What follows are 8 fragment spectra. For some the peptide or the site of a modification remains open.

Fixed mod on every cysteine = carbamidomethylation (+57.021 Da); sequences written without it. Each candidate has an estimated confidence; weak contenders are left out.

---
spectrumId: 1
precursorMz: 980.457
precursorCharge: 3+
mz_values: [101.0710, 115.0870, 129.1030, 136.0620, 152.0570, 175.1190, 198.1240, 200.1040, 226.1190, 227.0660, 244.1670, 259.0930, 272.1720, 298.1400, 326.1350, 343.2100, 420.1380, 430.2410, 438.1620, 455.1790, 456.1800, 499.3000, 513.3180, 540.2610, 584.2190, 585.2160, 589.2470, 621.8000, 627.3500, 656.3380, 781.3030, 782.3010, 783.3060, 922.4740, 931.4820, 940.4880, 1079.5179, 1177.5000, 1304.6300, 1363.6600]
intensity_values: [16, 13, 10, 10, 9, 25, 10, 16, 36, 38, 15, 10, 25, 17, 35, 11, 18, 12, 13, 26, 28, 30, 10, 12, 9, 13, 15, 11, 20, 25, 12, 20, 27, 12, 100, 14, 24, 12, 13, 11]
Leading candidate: QRAPTITIDTTAVS[Phospho]PQPQES[Phospho]PESAPR picked at isotope +2 (confidence 0.55); else QRAPT[Phospho]ITIDTTAVSPQPQES[Phospho]PESAPR picked at isotope +2 (confidence 0.10); else QRAPTIT[Phospho]IDTTAVSPQPQES[Phospho]PESAPR picked at isotope +2 (confidence 0.10); else QRAPTITIDTT[Phospho]AVSPQPQES[Phospho]PESAPR picked at isotope +2 (confidence 0.05)
Labelled peaks for the leading candidate: 101.07 [a1]; 175.12 [y1]; 272.17 [y2]; 343.21 [y3]; 430.24 [y4]; 540.26 [y10-98^2]; 589.25 [y10^2]; 656.34 [y6]; 1079.52 [y10-98]; 1177.50 [y10]; 1304.63 [y12-98]

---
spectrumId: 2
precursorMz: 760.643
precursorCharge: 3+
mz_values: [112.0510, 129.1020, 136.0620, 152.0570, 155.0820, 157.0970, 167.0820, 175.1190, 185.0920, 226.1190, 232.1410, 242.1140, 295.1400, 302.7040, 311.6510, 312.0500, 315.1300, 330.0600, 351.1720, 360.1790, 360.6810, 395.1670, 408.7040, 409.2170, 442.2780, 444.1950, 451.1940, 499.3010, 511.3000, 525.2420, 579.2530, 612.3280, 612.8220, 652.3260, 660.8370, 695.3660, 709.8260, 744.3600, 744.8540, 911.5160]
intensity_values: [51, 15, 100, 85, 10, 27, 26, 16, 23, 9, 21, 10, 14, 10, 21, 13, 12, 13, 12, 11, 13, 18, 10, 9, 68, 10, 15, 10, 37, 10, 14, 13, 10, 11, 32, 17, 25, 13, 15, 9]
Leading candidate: AGPS[Phospho]SSGAPS[Phospho]PTNGGSAKS[Phospho]PLGR (confidence 0.30); else AGPSSS[Phospho]GAPS[Phospho]PTNGGSAKS[Phospho]PLGR (confidence 0.25); else AGPSS[Phospho]SGAPS[Phospho]PTNGGSAKS[Phospho]PLGR (confidence 0.25)
Labelled peaks for the leading candidate: 175.12 [y1]; 226.12 [b3]; 232.14 [y2]; 295.14 [b4-98]; 360.18 [y6-18^2]; 360.68 [y6-17^2]; 442.28 [y4]; 511.30 [y5-98]; 612.33 [y13-98^2]; 744.36 [y15-98^2]; 911.52 [y10-98]

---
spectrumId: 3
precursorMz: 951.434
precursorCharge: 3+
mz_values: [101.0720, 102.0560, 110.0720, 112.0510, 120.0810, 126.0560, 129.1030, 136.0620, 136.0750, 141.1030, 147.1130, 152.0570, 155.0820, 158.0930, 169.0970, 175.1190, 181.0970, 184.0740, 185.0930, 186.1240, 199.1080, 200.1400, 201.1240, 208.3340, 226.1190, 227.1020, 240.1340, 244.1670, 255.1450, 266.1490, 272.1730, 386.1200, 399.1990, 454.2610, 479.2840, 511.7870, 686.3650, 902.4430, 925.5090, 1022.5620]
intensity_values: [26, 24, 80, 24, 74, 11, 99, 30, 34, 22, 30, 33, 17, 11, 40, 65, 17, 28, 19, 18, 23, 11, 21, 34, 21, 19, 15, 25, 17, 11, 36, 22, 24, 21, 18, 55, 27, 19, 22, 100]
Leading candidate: SGKGS[Phospho]PPSSVS[Phospho]PVSMHFPPAPTTPVSR picked at isotope +1 (confidence 0.20); else S[Phospho]GKGSPPSSVS[Phospho]PVSMHFPPAPTTPVSR picked at isotope +1 (confidence 0.10); else SGKGS[Phospho]PPSSVSPVS[Phospho]MHFPPAPTTPVSR picked at isotope +1 (confidence 0.05)
Labelled peaks for the leading candidate: 110.07 [immonium H]; 120.08 [immonium F]; 158.09 [y1-17]; 175.12 [y1]; 255.15 [b3-18]; 266.15 [int(PPA)]; 399.20 [b5-98]; 454.26 [y9-18^2]; 511.79 [y10^2]; 925.51 [y9]; 1022.56 [y10]

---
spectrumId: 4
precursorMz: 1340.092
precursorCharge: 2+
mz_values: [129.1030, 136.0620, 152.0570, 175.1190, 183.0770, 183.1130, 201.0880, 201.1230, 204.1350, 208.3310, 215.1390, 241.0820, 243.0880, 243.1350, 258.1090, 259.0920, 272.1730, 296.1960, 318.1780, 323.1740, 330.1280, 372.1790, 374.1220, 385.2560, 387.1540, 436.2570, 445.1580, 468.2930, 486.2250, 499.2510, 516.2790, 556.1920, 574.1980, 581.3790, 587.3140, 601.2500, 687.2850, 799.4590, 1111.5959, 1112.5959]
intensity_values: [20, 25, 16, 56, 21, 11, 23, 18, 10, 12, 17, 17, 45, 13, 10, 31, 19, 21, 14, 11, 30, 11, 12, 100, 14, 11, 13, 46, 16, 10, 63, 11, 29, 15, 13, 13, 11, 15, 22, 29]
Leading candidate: VTIEESASSAVNGGS[Phospho]PTNSMLT[Phospho]PIR picked at isotope +1 (confidence 0.45); else VTIEES[Phospho]ASSAVNGGSPTNSMLT[Phospho]PIR picked at isotope +1 (confidence 0.15); else VTIEESAS[Phospho]SAVNGGSPTNSMLT[Phospho]PIR picked at isotope +1 (confidence 0.15); else VTIEESASS[Phospho]AVNGGSPTNSMLT[Phospho]PIR picked at isotope +1 (confidence 0.10)
Labelled peaks for the leading candidate: 175.12 [y1]; 183.11 [b2-18]; 201.12 [b2]; 296.20 [b3-18]; 372.18 [int(IEE)]; 385.26 [y3]; 468.29 [y4-98]; 581.38 [y5-98]; 799.46 [y7-98]; 1111.60 [y10-98]; 1112.60 [y10-98 13C]

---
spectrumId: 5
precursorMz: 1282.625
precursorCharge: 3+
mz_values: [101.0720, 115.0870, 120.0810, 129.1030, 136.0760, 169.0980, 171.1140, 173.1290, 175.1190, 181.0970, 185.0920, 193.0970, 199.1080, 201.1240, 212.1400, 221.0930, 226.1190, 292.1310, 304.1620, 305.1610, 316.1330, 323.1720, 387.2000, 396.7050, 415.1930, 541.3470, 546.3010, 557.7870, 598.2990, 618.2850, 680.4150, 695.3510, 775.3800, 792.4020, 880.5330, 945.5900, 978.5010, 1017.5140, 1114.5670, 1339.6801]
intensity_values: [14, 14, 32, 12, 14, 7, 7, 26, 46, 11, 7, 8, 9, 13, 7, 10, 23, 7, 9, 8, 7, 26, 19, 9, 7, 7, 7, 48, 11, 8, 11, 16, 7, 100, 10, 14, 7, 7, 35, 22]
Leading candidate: KAS[Phospho]VAQISLPSMLPTSFSPYTM[Oxidation]APQPPQPPPNPDR picked at isotope +2 (confidence 0.40); else KAS[Phospho]VAQISLPSM[Oxidation]LPTSFSPYTMAPQPPQPPPNPDR picked at isotope +2 (confidence 0.35); else KASVAQIS[Phospho]LPSMLPTSFSPYTM[Oxidation]APQPPQPPPNPDR picked at isotope +2 (confidence 0.10)
Labelled peaks for the leading candidate: 101.07 [immonium Q]; 120.08 [immonium F]; 136.08 [immonium Y]; 169.10 [int(AP)]; 171.11 [int(VA)]; 173.13 [int(IS-28)]; 175.12 [y1]; 181.10 [int(PT-18)]; 185.09 [int(PS)]; 199.11 [int(PT)]; 201.12 [int(IS)]; 226.12 [int(PQ)]; 316.13 [int(PSM)]; 323.17 [int(PQP)]; 387.20 [y3]; 396.71 [y7^2]; 557.79 [y10^2]; 598.30 [y5]; 680.42 [b7-98]; 695.35 [y6]; 775.38 [y7-17]; 792.40 [y7]; 880.53 [b9-98]; 978.50 [b9]; 1017.51 [y9]; 1114.57 [y10]; 1339.68 [y12]

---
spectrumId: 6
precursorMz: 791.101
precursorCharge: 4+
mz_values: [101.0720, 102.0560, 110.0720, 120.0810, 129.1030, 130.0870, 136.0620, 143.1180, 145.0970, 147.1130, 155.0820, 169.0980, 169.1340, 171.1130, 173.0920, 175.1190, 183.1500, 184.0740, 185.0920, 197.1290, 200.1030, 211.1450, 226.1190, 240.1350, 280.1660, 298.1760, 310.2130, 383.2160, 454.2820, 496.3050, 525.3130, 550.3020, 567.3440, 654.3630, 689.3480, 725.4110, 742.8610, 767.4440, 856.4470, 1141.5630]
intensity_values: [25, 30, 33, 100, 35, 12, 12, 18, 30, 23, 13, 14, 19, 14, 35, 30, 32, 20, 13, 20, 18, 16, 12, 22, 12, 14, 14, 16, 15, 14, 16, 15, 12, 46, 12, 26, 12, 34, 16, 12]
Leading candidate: TAAQFSVS[Phospho]PSTFQS[Phospho]PISSSSFMASALAHR picked at isotope +1 (confidence 0.15); else TAAQFS[Phospho]VSPSTFQS[Phospho]PISSSSFMASALAHR picked at isotope +1 (confidence 0.05); else TAAQFSVS[Phospho]PSTFQSPISSSS[Phospho]FMASALAHR picked at isotope +1 (confidence 0.05)
Labelled peaks for the leading candidate: 101.07 [immonium Q]; 110.07 [immonium H]; 120.08 [immonium F]; 145.10 [a2]; 155.08 [b2-18]; 173.09 [b2]; 175.12 [y1]; 183.15 [int(PI-28)]; 185.09 [int(PS)]; 200.10 [int(AQ)]; 211.15 [int(PI)]; 226.12 [b3-18]; 280.17 [int(PIS-18)]; 298.18 [int(PIS)]; 383.22 [y3]; 496.31 [y4]; 550.30 [y5-17]; 567.34 [y5]; 654.36 [y6]; 725.41 [y7]; 856.45 [y8]

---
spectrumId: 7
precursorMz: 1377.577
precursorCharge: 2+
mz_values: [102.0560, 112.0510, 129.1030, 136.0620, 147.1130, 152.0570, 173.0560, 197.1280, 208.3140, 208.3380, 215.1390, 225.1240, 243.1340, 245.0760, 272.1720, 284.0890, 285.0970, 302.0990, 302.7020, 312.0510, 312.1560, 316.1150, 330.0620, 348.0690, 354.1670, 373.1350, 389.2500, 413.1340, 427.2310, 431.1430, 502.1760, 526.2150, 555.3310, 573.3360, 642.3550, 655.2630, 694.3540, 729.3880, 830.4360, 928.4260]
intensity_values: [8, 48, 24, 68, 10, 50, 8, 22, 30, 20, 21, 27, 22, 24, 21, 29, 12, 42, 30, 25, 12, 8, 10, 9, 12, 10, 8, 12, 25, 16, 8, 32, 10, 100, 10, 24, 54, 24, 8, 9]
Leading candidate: ELEGDEAGTGTPVDTS[Phospho]SVTSS[Phospho]PSNKK picked at isotope +1 (confidence 0.25); else ELEGDEAGTGTPVDT[Phospho]SSVTSS[Phospho]PSNKK picked at isotope +1 (confidence 0.25); else ELEGDEAGTGTPVDTSS[Phospho]VTSS[Phospho]PSNKK picked at isotope +1 (confidence 0.20); else ELEGDEAGTGT[Phospho]PVDTSSVTSS[Phospho]PSNKK picked at isotope +1 (confidence 0.15)
Labelled peaks for the leading candidate: 102.06 [a1]; 129.10 [y1-18]; 147.11 [y1]; 215.14 [a2]; 225.12 [b2-18]; 243.13 [b2]; 284.09 [int(EGD-18)]; 302.10 [int(EGD)]; 312.16 [int(PVD)]; 316.12 [int(DEA)]; 354.17 [b3-18]; 373.14 [int(GDEA)]; 389.25 [y3]; 427.23 [int(PSNK)]; 431.14 [int(EGDE)]; 526.22 [b5-18]; 555.33 [y5-18]; 573.34 [y5]; 642.36 [y6-98]; 655.26 [b6-18]; 729.39 [y7-98]; 830.44 [y8-98]

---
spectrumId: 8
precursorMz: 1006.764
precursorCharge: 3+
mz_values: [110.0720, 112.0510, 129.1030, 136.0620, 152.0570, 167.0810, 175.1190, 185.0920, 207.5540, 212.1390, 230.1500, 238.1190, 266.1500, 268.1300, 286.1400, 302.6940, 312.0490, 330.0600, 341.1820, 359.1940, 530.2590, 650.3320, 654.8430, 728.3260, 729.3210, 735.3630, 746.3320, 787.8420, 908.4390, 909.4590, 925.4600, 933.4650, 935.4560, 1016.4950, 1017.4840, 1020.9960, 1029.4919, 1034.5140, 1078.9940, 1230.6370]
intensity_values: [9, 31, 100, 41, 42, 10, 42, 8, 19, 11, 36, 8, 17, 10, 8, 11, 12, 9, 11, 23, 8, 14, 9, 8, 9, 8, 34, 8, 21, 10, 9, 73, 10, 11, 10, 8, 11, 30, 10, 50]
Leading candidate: TKEGNTDPSSTS[Phospho]HPTS[Phospho]PVTPTSASSLDR picked at isotope +1 (confidence 0.35); else TKEGNTDPS[Phospho]STSHPTS[Phospho]PVTPTSASSLDR picked at isotope +1 (confidence 0.15); else TKEGNTDPSS[Phospho]TSHPTS[Phospho]PVTPTSASSLDR picked at isotope +1 (confidence 0.15); else TKEGNTDPSSTSHPT[Phospho]S[Phospho]PVTPTSASSLDR picked at isotope +1 (confidence 0.10)
Labelled peaks for the leading candidate: 110.07 [immonium H]; 167.08 [int(PS-18)]; 175.12 [y1]; 185.09 [int(PS)]; 212.14 [b2-18]; 230.15 [b2]; 268.13 [int(PTS-18)]; 286.14 [int(PTS)]; 341.18 [b3-18]; 359.19 [b3]; 530.26 [b5]; 650.33 [y13-98^2]; 728.33 [b7-18]; 735.36 [y7]; 746.33 [b7]; 933.47 [y9]; 1016.50 [y10-18]; 1017.48 [y10-17]; 1034.51 [y10]; 1230.64 [y12]

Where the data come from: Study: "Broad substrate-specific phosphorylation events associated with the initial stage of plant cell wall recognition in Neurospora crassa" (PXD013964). The material is from Neurospora crassa. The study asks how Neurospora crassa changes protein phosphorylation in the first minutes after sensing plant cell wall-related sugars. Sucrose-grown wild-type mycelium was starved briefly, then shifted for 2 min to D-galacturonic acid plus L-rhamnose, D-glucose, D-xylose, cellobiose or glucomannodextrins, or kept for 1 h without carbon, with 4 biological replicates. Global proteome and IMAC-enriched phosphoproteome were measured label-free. Proteins were cut into peptides with trypsin. Spectra from Q Exactive.